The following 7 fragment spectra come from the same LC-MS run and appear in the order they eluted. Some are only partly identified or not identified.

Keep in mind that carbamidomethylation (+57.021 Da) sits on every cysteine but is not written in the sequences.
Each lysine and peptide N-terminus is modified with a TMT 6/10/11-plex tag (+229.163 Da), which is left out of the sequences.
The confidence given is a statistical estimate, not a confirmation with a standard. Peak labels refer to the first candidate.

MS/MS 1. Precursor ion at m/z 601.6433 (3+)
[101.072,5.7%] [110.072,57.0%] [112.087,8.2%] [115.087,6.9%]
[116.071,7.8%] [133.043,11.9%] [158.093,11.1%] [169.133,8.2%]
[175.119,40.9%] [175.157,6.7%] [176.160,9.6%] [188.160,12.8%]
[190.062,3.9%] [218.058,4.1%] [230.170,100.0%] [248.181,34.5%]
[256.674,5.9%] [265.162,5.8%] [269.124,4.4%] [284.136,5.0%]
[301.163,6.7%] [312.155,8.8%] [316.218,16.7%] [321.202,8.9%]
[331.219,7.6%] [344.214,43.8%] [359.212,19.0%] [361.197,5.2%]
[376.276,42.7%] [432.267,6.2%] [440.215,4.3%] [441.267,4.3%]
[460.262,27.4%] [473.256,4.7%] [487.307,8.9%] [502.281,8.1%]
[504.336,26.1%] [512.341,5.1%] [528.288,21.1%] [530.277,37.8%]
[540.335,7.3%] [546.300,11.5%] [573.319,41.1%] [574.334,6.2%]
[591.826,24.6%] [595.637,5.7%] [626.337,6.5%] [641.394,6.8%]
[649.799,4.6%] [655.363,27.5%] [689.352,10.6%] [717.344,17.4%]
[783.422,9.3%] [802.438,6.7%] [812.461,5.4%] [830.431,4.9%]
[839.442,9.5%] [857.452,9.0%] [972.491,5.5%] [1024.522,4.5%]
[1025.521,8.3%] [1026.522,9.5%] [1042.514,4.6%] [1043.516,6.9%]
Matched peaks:
376.276  y1 +K
504.336  y2 +Q
641.394  y3 +H
321.202  y3^2
812.461  y5 +GN
972.491  y6 +C
359.212  b1 +E
460.262  b2 +T
717.344  b4 +PC
830.431  b5 +I
649.799  b9^2
487.307  y2-NH3
331.219  a1
432.267  a2
689.352  a4
802.438  a5
595.637  prec-NH3^3
101.072  immonium Q
110.072  immonium H
133.043  immonium C(cam)
230.170  tag ion
Potential peptides: {"ETPCICGNHQK isolated at M+1": "99%"}
Calculated mass: 1800.9017 Da

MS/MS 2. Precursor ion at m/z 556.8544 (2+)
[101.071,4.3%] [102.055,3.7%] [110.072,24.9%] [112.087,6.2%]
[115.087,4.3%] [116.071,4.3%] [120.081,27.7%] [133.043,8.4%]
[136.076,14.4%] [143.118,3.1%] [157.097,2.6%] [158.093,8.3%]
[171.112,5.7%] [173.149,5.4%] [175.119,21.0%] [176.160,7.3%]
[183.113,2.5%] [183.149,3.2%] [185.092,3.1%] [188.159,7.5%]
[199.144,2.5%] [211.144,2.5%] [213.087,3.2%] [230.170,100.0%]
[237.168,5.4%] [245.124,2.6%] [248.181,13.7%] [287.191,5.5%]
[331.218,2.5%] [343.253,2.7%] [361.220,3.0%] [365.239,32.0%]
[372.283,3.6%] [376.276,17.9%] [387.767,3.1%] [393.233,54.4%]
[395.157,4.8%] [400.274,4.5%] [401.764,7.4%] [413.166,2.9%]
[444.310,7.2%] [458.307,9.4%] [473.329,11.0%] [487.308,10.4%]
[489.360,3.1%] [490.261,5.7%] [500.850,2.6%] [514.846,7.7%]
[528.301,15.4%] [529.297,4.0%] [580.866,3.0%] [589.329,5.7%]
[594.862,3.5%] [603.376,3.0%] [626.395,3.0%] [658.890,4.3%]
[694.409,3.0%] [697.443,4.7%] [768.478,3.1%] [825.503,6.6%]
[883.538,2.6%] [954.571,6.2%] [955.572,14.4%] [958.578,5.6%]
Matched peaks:
175.119  y1 +R
626.395  y6
287.191  b1 +G
400.274  b2 +L
487.308  b3 +S
697.443  b5 +PL
768.478  b6 +A
825.503  b7 +G
158.093  y1-NH3
372.283  a2
112.087  immonium R-NH3
230.170  tag ion
Potential peptides: {"GLSPLAGLR": "85%"}
Calculated mass: 1111.6916 Da

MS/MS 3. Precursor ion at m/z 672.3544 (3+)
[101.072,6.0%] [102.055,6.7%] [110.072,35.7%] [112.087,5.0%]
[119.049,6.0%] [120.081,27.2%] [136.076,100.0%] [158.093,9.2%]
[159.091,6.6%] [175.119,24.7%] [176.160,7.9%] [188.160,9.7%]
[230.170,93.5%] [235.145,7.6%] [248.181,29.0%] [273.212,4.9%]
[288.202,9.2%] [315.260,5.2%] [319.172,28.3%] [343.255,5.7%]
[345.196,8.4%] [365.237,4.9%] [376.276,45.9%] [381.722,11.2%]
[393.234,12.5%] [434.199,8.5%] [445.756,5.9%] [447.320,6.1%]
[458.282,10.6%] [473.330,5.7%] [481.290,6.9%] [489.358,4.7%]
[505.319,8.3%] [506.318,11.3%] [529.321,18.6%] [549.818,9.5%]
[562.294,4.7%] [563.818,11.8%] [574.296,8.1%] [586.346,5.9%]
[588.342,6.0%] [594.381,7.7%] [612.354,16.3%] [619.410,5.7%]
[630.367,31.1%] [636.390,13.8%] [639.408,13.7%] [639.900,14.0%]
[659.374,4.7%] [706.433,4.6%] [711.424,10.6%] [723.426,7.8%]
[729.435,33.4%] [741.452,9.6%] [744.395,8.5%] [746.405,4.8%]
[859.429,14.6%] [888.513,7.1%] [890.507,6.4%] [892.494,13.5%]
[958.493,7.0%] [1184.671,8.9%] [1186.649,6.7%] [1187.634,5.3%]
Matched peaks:
376.276  y1 +K
505.319  y2 +E
659.374  b4
746.405  b5 +S
273.212  a1
102.055  immonium E
120.081  immonium F
159.091  immonium W
230.170  tag ion
Potential peptides: {"ATWASTSNPSFMEK": "65%", "DLSALMHELSNDGARR isolated at M+1": "5%"}
More than one peptide fits the precursor and some of the fragments.

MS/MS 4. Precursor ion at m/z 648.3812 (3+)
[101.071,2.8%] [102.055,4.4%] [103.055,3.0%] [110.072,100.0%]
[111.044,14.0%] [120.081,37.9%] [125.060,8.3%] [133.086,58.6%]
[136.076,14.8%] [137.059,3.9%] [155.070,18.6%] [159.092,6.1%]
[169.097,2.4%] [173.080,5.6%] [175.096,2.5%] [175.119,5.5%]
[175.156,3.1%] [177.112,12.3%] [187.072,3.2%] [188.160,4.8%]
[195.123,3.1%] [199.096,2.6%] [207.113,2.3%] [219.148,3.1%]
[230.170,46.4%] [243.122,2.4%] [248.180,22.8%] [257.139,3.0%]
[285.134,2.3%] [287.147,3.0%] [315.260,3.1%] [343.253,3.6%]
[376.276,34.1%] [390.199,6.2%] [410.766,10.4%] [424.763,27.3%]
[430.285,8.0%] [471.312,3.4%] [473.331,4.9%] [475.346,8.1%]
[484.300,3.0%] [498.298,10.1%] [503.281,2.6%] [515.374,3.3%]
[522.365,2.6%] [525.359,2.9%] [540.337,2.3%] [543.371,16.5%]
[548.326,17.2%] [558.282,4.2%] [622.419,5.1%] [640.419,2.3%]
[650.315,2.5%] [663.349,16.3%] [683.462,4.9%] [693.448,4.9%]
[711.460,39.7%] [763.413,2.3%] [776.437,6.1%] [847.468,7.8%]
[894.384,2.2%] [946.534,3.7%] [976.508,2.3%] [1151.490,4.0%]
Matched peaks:
376.276  y1 +K
548.326  y3 +GD
663.349  y4 +N[Deamidated]
776.437  y5 +L
847.468  y6 +A
946.534  y7 +V
343.253  b1 +L
430.285  b2 +S
543.371  b3 +I
640.419  b4 +P
711.460  b5 +A
424.763  b6^2 +H
498.298  b7^2 +F
525.359  b3-H2O
622.419  b4-H2O
693.448  b5-H2O
315.260  a1
515.374  a3
683.462  a5
169.097  internal PA
257.139  internal HF-CO
285.134  internal HF
110.072  immonium H
120.081  immonium F
230.170  tag ion
Potential peptides: {"LSIPAHFVALN[Deamidated]GDK isolated at M+2": "90%"}
Calculated mass: 1940.1137 Da | Organism: Canis lupus

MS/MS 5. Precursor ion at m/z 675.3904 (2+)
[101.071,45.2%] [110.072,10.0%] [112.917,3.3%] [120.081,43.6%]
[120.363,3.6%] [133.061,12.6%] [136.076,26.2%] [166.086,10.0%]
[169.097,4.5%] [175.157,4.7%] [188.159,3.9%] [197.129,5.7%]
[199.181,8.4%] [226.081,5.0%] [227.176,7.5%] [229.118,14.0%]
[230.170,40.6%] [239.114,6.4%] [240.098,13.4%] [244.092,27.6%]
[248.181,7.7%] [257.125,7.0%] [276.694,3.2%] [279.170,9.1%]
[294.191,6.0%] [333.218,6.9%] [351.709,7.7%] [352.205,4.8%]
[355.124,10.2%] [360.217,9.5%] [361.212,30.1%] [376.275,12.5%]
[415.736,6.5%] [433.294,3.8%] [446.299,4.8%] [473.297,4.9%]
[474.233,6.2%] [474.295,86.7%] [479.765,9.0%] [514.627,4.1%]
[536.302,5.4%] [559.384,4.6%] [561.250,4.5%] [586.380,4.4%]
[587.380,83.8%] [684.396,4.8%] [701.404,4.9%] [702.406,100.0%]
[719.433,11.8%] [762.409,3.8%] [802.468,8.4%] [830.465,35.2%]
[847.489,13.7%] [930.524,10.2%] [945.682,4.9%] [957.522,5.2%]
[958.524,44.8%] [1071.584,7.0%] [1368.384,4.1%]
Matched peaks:
166.086  y1 +F
279.170  y2 +L
361.212  b1 +M
474.295  b2 +L
587.380  b3 +L
702.406  b4 +D
830.465  b5 +Q
958.524  b6 +Q
684.396  b4-H2O
333.218  a1
446.299  a2
559.384  a3
802.468  a5
930.524  a6
199.181  internal LL-CO
227.176  internal LL
229.118  internal LD
244.092  internal DQ
257.125  internal QQ
101.071  immonium Q
120.081  immonium F
230.170  tag ion
Potential peptides: {"MLLDQQLLF": "99%"}
Calculated mass: 1348.7627 Da

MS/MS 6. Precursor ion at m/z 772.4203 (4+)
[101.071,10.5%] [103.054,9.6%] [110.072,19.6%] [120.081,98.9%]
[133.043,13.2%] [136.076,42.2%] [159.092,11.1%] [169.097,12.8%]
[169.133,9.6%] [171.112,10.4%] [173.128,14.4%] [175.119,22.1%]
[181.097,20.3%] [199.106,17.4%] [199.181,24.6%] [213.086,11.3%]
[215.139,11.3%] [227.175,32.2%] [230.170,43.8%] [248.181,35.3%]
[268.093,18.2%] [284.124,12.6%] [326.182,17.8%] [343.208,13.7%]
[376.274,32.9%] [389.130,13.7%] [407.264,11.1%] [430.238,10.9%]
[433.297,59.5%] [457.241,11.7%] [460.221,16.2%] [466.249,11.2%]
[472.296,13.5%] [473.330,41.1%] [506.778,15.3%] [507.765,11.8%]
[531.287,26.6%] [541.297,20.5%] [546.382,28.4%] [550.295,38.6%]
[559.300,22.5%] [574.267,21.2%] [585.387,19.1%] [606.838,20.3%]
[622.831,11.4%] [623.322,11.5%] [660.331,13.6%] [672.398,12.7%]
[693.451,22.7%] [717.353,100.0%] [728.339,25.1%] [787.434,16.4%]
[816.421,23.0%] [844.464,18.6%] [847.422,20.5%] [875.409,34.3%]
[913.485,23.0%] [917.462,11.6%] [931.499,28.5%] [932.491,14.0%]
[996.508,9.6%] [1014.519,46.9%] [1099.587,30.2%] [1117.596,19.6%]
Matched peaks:
175.119  y1 +R
343.208  y3 +PA
430.238  y4 +S
531.287  y5 +T
660.331  y6 +E
717.353  y7 +G
816.421  y8 +V
917.462  y9 +T
1014.519  y10 +P
507.765  y10^2
472.296  b2 +EL
585.387  b3 +L
787.434  b5 +SD
844.464  b6 +G
931.499  b7 +S
1117.596  b9 +VS
326.182  y3-NH3
996.508  y10-H2O
913.485  b7-H2O
1099.587  b9-H2O
389.130  internal TDGD
230.170  tag ion
Potential peptides: {"ELLSDGSVSLIILLTDGDPTVGETSPAR isolated at M+2": "99%"}
Calculated mass: 3083.6441 Da | Organism: Canis lupus

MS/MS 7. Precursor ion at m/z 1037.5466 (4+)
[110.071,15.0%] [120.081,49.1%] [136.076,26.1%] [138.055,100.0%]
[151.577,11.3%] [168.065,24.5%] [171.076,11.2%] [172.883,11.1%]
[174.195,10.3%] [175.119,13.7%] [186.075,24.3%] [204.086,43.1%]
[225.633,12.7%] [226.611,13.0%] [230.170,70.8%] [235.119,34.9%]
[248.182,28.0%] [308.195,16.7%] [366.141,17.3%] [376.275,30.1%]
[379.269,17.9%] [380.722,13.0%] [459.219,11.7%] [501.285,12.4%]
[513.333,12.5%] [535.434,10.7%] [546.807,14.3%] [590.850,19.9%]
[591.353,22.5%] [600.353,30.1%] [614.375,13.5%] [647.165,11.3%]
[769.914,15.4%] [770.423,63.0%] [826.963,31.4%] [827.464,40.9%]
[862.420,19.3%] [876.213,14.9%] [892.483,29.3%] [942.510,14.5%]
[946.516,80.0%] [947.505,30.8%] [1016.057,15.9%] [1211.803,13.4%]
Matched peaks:
175.119  y1 +R
946.516  y8
590.850  b6^2
770.423  b9^2 +PFD
826.963  b10^2 +L
892.483  b11^2 +M
110.071  immonium H
120.081  immonium F
136.076  immonium Y
230.170  tag ion
591.353  b6^2 isotope
827.464  b10^2 isotope
Potential peptides: {"FFKPAMPFDLMVFVTNPDGSPAPHVPVGIQNYR": "60%"}

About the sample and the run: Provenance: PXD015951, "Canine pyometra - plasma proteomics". This sample is of Canis lupus familiaris origin. Recorded for this sample: material: blood plasma. The proteins had been digested by trypsin. Instrument used: Q Exactive Plus.